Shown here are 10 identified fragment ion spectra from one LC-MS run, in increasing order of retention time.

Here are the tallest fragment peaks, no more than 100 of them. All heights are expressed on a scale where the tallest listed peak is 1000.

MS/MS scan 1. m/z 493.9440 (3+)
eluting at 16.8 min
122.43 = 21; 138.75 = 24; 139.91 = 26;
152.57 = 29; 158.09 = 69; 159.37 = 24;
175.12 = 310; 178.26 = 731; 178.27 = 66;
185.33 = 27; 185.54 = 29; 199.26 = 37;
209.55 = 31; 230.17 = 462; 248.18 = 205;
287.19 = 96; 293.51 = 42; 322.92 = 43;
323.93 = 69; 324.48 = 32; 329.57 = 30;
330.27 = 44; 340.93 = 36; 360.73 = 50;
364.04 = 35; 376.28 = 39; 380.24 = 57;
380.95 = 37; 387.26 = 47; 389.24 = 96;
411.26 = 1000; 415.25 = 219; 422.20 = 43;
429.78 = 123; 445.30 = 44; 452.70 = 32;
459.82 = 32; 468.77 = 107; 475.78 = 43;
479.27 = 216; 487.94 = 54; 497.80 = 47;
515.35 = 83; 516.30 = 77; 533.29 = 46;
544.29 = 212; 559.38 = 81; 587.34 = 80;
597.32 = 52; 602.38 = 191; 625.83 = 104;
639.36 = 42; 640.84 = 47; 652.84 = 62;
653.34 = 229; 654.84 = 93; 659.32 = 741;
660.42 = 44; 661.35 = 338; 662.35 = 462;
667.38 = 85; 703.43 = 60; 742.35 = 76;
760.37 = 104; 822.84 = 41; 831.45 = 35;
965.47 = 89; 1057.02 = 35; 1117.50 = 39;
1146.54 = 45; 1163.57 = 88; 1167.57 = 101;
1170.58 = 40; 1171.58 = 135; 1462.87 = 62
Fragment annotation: 158.09 -> y1-NH3, 175.12 -> y1, 230.17 -> whole tag, 287.19 -> b1, 360.73 -> y4^2, 387.26 -> a2, 411.26 -> y5^2, 415.25 -> b2, 445.30 -> int. SK[TMT6plex], 468.77 -> y6^2, 487.94 -> prec-H2O^3, 515.35 -> y2-NH3, 516.30 -> a3, 533.29 -> y7^2, 544.29 -> b3, 597.32 -> y8^2, 602.38 -> y3-NH3, 659.32 -> b4, 703.43 -> y4-NH3, 742.35 -> b5-H2O, 760.37 -> b5
Possible peptides:
- [TMT6plex]-GQEDTTSK[TMT6plex]R: 99%
Modifications: a TMT 6/10/11-plex tag on the N-terminus and a TMT 6/10/11-plex tag on K8; Chemical formula: C55[13C]8H108N16[15N]2O22; Monoisotopic mass: 1478.8095 Da; Precursor error: +0.5 ppm

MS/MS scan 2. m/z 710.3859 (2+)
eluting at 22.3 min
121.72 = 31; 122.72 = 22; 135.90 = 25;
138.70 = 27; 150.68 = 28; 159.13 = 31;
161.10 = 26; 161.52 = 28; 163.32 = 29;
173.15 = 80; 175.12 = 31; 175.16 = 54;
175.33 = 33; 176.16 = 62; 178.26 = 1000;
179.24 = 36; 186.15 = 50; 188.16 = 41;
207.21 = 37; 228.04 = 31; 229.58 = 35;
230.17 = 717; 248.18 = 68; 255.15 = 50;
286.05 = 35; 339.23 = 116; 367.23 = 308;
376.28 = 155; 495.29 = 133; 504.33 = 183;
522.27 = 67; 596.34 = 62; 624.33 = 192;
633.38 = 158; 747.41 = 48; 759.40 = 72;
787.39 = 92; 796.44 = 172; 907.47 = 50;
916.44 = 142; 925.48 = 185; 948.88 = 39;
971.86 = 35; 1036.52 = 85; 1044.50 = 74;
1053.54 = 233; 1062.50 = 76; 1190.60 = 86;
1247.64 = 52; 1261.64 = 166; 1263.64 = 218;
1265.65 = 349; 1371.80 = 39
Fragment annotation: 230.17 -> whole tag, 339.23 -> a1, 367.23 -> b1, 376.28 -> y1, 495.29 -> b2, 504.33 -> y2, 596.34 -> a3, 624.33 -> b3, 633.38 -> y3, 759.40 -> a4, 787.39 -> b4, 796.44 -> y4, 907.47 -> y5-H2O, 916.44 -> b5, 925.48 -> y5, 1036.52 -> y6-NH3, 1044.50 -> b6, 1053.54 -> y6
Possible peptides:
- [TMT6plex]-HQEYEQK[TMT6plex]: 99%
Modifications: a TMT 6/10/11-plex tag on the N-terminus and a TMT 6/10/11-plex tag on K7; Chemical formula: C57[13C]8H100N14[15N]2O19; Monoisotopic mass: 1418.7560 Da; Precursor error: +0.9 ppm; From protein: CCR4-NOT transcription complex subunit 4 (Cnot4, G3I0P1); Residues: 233-239

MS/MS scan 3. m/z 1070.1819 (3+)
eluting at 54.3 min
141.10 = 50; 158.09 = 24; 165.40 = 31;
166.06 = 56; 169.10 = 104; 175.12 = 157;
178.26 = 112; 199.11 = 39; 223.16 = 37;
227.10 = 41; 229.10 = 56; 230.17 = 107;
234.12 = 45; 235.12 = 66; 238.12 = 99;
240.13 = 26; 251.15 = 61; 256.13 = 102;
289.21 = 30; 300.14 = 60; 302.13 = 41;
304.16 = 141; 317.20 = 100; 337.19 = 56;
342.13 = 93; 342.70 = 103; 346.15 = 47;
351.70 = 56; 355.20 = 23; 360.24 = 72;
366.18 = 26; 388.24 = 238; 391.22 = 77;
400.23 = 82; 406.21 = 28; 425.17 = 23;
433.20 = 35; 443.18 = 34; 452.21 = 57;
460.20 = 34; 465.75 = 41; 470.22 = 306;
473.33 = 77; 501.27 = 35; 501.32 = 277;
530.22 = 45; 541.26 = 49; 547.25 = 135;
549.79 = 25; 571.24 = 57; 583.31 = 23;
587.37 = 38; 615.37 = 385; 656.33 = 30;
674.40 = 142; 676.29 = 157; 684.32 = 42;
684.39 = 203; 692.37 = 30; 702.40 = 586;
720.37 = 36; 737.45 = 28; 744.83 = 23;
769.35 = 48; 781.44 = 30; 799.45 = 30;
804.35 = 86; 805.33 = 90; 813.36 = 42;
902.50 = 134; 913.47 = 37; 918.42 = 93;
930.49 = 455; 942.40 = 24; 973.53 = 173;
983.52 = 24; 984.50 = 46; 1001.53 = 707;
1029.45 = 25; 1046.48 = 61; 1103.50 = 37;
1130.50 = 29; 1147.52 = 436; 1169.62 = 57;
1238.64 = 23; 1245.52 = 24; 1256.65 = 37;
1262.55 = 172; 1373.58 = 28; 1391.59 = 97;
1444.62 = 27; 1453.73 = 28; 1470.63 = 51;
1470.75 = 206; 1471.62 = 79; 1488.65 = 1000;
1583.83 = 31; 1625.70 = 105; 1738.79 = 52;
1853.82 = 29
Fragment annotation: 141.10 -> int. AP-CO, 158.09 -> y1-NH3, 169.10 -> int. AP, 175.12 -> y1, 199.11 -> int. PE-CO, 223.16 -> int. IH-CO, 227.10 -> int. PE, 229.10 -> int. PM, 230.17 -> whole tag, 235.12 -> int. HP, 238.12 -> int. PAS-H2O, 240.13 -> int. APA, 251.15 -> int. IH, 256.13 -> int. PAS, 289.21 -> a1, 300.14 -> int. PMA, 302.13 -> int. SVD, 304.16 -> y2, 317.20 -> b1, 342.13 -> int. PED, 355.20 -> int. PASV, 360.24 -> a2, 366.18 -> int. DIH, 388.24 -> b2, 433.20 -> y3, 443.18 -> int. PEDT, 470.22 -> int. PASVD, 473.33 -> a3, 501.32 -> b3, 530.22 -> y4-NH3, 547.25 -> y4, 571.24 -> int. PEDTQ, 583.31 -> int. PASVDI, 587.37 -> a4, 615.37 -> b4, 674.40 -> a5, 676.29 -> y5, 684.32 -> int. PEDTQL, 684.39 -> b5-H2O, 702.40 -> b5, 744.83 -> y12^2, 781.44 -> b6-H2O, 799.45 -> b6, 804.35 -> y13-H2O^2, 805.33 -> y6, 813.36 -> y13^2, 902.50 -> a7, 913.47 -> b7-NH3, 918.42 -> y7, 930.49 -> b7, 973.53 -> a8, 983.52 -> b8-H2O, 984.50 -> b8-NH3, 1001.53 -> b8, 1029.45 -> y8-NH3, 1046.48 -> y8, 1130.50 -> y9-NH3, 1147.52 -> y9, 1169.62 -> b10, 1238.64 -> b11-H2O, 1245.52 -> y10-NH3, 1256.65 -> b11, 1262.55 -> y10, 1373.58 -> y11-H2O, 1391.59 -> y11, 1453.73 -> b13-NH3, 1470.63 -> y12-H2O, 1470.75 -> b13, 1471.62 -> y12-NH3, 1488.65 -> y12, 1583.83 -> b14, 1625.70 -> y13, 1738.79 -> y14, 1853.82 -> y15
Possible peptides:
- [TMT6plex]-SAINSPMAPASVDIHPEDTQLEENEER: 99%
Modifications: a TMT 6/10/11-plex tag on the N-terminus; Chemical formula: C131[13C]4H215N36[15N]O51S; Monoisotopic mass: 3207.5193 Da; Precursor error: +1.4 ppm; From protein: Beta-parvin isoform X2 (Parvb, A0A9J7JBU9); Residues: 48-74

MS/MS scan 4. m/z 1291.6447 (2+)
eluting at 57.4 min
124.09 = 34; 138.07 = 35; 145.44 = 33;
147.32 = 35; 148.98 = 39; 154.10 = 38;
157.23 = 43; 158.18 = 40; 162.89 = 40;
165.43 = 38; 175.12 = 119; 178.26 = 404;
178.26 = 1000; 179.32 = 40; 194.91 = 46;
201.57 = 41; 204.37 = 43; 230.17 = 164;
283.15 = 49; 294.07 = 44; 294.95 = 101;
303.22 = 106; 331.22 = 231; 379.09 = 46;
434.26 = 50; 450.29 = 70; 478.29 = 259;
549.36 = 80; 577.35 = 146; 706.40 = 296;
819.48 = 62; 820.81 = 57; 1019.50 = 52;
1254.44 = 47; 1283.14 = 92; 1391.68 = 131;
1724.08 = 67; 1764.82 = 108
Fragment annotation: 175.12 -> y1, 230.17 -> whole tag, 303.22 -> a1, 331.22 -> b1, 450.29 -> a2, 478.29 -> b2, 549.36 -> a3, 577.35 -> b3, 706.40 -> b4, 819.48 -> b5, 1391.68 -> y15
Possible peptides:
- [TMT6plex]-TFVEINEEGTEAAAGTGSEVSVR: 90%
Modifications: a TMT 6/10/11-plex tag on the N-terminus; Chemical formula: C106[13C]4H177N28[15N]O42; Monoisotopic mass: 2581.2710 Da; Precursor error: +1.5 ppm

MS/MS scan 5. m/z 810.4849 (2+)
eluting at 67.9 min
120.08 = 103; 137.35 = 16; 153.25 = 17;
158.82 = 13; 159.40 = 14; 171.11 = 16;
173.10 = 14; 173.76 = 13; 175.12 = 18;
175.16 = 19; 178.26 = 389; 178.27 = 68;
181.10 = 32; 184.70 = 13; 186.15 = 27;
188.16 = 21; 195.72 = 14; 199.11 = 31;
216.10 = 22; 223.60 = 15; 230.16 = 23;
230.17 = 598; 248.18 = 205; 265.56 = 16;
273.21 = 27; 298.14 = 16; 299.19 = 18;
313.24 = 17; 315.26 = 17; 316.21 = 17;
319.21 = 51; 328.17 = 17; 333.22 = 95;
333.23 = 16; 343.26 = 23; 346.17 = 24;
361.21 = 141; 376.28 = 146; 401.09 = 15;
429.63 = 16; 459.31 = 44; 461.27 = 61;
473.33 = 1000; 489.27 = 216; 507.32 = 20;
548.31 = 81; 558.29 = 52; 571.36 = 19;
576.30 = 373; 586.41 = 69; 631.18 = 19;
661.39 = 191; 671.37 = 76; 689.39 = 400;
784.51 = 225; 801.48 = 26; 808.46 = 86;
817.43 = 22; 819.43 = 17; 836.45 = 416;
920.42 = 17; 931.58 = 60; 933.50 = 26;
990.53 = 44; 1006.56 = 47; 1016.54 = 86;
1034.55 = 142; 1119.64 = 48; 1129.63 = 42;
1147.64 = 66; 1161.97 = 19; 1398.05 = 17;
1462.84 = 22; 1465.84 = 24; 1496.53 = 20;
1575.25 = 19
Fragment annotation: 120.08 -> immonium F, 171.11 -> int. PT-CO, 181.10 -> int. PT-H2O, 199.11 -> int. PT, 216.10 -> int. QS, 230.17 -> whole tag, 328.17 -> int. FPT-H2O, 333.22 -> a1, 346.17 -> int. FPT, 361.21 -> b1, 376.28 -> y1, 461.27 -> a2, 473.33 -> y2, 489.27 -> b2, 548.31 -> a3, 558.29 -> b3-H2O, 576.30 -> b3, 586.41 -> y3, 661.39 -> a4, 671.37 -> b4-H2O, 689.39 -> b4, 784.51 -> y5, 801.48 -> prec-H2O^2, 808.46 -> a5, 819.43 -> b5-NH3, 836.45 -> b5, 931.58 -> y6, 933.50 -> b6, 1006.56 -> a7, 1016.54 -> b7-H2O, 1034.55 -> b7, 1119.64 -> a8, 1129.63 -> b8-H2O, 1147.64 -> b8
Possible peptides:
- [TMT6plex]-MQSIFPTIPK[TMT6plex]: 99%
Modifications: a TMT 6/10/11-plex tag on the N-terminus and a TMT 6/10/11-plex tag on K10; Chemical formula: C70[13C]8H128N14[15N]2O18S; Monoisotopic mass: 1618.9522 Da; Precursor error: +1.9 ppm

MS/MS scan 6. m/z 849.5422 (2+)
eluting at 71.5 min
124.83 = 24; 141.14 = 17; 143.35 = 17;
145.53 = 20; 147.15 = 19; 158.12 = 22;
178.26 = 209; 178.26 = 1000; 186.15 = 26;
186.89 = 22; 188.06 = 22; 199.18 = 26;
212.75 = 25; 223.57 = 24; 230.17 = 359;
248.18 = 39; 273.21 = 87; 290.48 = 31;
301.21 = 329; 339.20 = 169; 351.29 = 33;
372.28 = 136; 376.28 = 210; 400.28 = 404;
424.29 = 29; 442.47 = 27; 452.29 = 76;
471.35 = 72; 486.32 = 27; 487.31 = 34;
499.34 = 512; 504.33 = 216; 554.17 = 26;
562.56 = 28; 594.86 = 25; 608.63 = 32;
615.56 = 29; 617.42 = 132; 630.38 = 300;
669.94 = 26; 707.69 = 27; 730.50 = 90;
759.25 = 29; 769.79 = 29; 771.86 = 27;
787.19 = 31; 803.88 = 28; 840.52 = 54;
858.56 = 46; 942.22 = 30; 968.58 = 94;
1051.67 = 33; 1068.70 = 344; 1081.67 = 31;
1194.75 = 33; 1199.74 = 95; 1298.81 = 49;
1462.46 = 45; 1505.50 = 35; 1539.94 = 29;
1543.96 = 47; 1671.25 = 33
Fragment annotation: 230.17 -> whole tag, 273.21 -> a1, 301.21 -> b1, 339.20 -> int. PLQ, 372.28 -> a2, 376.28 -> y1, 400.28 -> b2, 452.29 -> int. PLQL, 471.35 -> a3, 486.32 -> y6^2, 487.31 -> y2-NH3, 499.34 -> b3, 504.33 -> y2, 617.42 -> y3, 630.38 -> b4, 730.50 -> y4, 840.52 -> b6, 858.56 -> y5, 968.58 -> b7, 1051.67 -> y7-NH3, 1068.70 -> y7, 1081.67 -> b8, 1194.75 -> b9, 1199.74 -> y8, 1298.81 -> y9
Possible peptides:
- [TMT6plex]-AVVMPLQLIQK[TMT6plex]: 99%
Modifications: a TMT 6/10/11-plex tag on the N-terminus and a TMT 6/10/11-plex tag on K11; Chemical formula: C73[13C]8H142N16[15N]2O18S; Monoisotopic mass: 1697.0679 Da; Precursor error: +1.1 ppm

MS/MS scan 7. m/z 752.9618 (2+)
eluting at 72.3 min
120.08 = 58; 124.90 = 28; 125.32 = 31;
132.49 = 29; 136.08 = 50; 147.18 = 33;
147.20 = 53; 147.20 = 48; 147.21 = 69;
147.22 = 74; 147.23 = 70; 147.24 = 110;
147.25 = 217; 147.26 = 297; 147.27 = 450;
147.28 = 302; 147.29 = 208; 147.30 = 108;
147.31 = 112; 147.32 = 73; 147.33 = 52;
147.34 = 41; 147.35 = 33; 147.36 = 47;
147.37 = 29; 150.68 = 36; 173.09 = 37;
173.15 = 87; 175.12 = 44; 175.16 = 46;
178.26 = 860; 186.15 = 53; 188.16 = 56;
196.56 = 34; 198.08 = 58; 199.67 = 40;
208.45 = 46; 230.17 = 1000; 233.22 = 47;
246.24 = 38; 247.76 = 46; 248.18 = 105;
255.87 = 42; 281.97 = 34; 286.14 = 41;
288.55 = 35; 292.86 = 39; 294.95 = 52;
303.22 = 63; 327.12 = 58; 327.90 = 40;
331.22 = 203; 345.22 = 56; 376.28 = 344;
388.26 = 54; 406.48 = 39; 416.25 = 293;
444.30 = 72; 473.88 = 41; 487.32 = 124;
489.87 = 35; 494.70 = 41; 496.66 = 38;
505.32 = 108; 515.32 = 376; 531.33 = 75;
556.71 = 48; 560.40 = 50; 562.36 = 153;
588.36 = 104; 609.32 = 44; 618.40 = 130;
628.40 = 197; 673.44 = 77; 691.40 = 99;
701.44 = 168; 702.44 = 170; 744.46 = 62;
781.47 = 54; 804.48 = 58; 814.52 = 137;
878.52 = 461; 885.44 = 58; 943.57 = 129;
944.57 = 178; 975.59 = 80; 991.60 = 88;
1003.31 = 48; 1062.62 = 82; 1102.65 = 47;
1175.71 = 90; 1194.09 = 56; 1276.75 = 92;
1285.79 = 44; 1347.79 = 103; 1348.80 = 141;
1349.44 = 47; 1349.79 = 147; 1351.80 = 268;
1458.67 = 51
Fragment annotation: 230.17 -> whole tag, 303.22 -> a1, 331.22 -> b1, 376.28 -> y1, 444.30 -> b2, 531.33 -> b3, 562.36 -> y2, 588.36 -> b4, 673.44 -> a5, 691.40 -> y3, 701.44 -> b5, 804.48 -> y4, 814.52 -> b6, 943.57 -> b7
Possible peptides:
- [TMT6plex]-TLSGLLEWK[TMT6plex]: 90%
Modifications: a TMT 6/10/11-plex tag on the N-terminus and a TMT 6/10/11-plex tag on K9; Chemical formula: C65[13C]8H119N13[15N]2O18; Monoisotopic mass: 1503.9067 Da; Precursor error: +1.6 ppm

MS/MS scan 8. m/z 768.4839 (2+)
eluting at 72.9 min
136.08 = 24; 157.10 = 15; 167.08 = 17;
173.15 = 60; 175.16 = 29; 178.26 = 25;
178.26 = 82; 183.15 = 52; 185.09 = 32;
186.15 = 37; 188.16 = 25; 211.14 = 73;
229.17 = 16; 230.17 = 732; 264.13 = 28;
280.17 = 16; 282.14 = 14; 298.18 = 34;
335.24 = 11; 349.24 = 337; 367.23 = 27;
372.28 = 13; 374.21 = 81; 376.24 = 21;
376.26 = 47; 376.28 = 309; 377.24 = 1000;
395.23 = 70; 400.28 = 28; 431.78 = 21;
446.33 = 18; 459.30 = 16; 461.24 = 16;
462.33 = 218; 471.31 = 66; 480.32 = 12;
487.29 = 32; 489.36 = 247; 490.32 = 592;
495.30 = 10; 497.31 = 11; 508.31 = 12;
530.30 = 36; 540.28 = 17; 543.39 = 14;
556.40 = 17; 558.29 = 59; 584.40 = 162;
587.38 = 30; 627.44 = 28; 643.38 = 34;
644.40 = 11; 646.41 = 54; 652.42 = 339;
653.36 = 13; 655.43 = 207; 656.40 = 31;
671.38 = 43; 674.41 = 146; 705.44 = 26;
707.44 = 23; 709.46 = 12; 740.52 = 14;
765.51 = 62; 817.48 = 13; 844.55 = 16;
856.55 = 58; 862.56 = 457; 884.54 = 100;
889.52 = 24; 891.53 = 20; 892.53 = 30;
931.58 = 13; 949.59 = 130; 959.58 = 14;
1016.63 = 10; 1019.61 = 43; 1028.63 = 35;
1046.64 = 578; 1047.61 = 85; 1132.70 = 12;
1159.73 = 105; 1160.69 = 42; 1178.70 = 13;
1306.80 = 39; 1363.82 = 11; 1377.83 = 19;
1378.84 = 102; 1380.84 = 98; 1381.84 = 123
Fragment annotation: 136.08 -> immonium Y, 157.10 -> int. PS-CO, 167.08 -> int. PS-H2O, 183.15 -> int. LP-CO, 185.09 -> int. PS, 211.14 -> int. LP, 230.17 -> whole tag, 264.13 -> int. PSP-H2O, 280.17 -> int. LPS-H2O, 282.14 -> int. PSP, 298.18 -> int. LPS, 349.24 -> a1, 374.21 -> int. PLY, 376.28 -> y1, 377.24 -> b1, 395.23 -> int. LPSP, 431.78 -> y5^2, 461.24 -> int. SPLY, 462.33 -> a2, 487.29 -> int. PLYL, 489.36 -> y2, 490.32 -> b2, 558.29 -> int. PSPLY, 587.38 -> b3, 646.41 -> a4, 652.42 -> y3, 656.40 -> b4-H2O, 671.38 -> int. PSPLYL, 674.41 -> b4, 765.51 -> y4, 856.55 -> a6, 862.56 -> y5, 884.54 -> b6, 931.58 -> y6-H2O, 949.59 -> y6, 1019.61 -> a7, 1028.63 -> y7-H2O, 1046.64 -> y7, 1047.61 -> b7, 1132.70 -> a8, 1159.73 -> y8, 1160.69 -> b8
Possible peptides:
- [TMT6plex]-FLPSPLYLK[TMT6plex]: 99%
Modifications: a TMT 6/10/11-plex tag on the N-terminus and a TMT 6/10/11-plex tag on K9; Chemical formula: C71[13C]8H124N12[15N]2O16; Monoisotopic mass: 1534.9529 Da; Precursor error: +0.2 ppm

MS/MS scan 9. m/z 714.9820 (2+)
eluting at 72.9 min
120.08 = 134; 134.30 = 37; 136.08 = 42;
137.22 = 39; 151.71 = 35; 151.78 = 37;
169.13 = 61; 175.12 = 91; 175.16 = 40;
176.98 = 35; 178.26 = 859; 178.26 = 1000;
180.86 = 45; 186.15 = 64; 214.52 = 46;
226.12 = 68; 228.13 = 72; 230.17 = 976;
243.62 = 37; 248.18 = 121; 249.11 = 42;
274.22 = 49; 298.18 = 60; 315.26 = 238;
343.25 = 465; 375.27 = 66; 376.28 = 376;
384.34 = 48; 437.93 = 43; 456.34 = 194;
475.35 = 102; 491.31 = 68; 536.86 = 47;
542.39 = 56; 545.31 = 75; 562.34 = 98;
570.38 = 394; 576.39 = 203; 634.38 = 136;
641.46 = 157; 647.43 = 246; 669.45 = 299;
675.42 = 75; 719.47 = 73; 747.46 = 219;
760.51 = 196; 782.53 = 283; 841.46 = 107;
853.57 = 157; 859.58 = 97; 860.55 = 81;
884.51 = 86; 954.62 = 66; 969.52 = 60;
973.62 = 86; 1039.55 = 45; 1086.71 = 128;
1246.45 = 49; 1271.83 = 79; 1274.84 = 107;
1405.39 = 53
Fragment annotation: 230.17 -> whole tag, 315.26 -> a1, 343.25 -> b1, 376.28 -> y1, 456.34 -> b2, 475.35 -> y2, 542.39 -> a3, 570.38 -> b3, 576.39 -> y3, 641.46 -> a4, 647.43 -> y4, 669.45 -> b4, 760.51 -> y5, 782.53 -> b5, 853.57 -> b6, 859.58 -> y6, 954.62 -> b7, 973.62 -> y7, 1086.71 -> y8
Possible peptides:
- [TMT6plex]-LLNVLATVK[TMT6plex]: 99%
Modifications: a TMT 6/10/11-plex tag on the N-terminus and a TMT 6/10/11-plex tag on K9; Chemical formula: C61[13C]8H123N13[15N]2O16; Monoisotopic mass: 1427.9481 Da; Precursor error: +0.9 ppm
Likely interfering peptide: [TMT6plex]-VFGTLLQPVTPSLADK[TMT6plex], 3+, precursor 715.43. Ions: 491.31 -> y2, 562.34 -> y3, 634.38 -> b4, 675.42 -> y4, 747.46 -> b5, 860.55 -> b6

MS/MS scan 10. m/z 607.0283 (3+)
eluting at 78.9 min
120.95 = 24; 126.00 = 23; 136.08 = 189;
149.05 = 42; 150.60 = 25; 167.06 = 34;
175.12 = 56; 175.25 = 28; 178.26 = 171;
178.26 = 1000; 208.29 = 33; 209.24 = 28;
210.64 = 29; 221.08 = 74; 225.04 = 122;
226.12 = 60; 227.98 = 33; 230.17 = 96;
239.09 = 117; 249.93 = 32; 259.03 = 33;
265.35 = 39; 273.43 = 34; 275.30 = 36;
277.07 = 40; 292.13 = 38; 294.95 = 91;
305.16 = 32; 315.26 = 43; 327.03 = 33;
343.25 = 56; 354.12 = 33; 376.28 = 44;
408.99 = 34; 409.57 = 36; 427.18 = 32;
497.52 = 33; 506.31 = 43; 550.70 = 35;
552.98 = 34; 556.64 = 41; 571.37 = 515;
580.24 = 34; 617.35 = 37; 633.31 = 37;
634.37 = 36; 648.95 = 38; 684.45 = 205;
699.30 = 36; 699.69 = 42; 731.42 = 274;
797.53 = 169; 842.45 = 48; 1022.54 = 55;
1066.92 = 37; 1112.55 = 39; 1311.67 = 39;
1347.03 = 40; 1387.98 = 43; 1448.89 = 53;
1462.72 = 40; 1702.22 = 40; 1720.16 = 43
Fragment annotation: 136.08 -> immonium Y, 175.12 -> y1, 230.17 -> whole tag, 305.16 -> y2-NH3, 315.26 -> a1, 343.25 -> b1, 506.31 -> y4, 571.37 -> b3, 617.35 -> y5-NH3, 634.37 -> y5, 684.45 -> b4, 731.42 -> y6, 797.53 -> b5, 842.45 -> y7-NH3, 1022.54 -> y8
Possible peptides:
- [TMT6plex]-IIDIIYQPQAIFR: 99%
Modifications: a TMT 6/10/11-plex tag on the N-terminus; Chemical formula: C84[13C]4H140N19[15N]O21; Monoisotopic mass: 1818.0606 Da; Precursor error: +1.3 ppm; From protein: Notchless protein homolog 1 (Nle1, A0A9J7GD12); Residues: 89-101

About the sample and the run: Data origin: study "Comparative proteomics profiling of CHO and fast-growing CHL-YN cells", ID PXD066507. This sample is of Cricetulus griseus origin. Conditions of this sample: tmt channels: CHO-K1-IgG cells, CHL-YN-IgG cells, lung tissue (triplicates); fraction: 23. Enzyme used for proteolysis: trypsin. Measured on Orbitrap Fusion Lumos (HCD).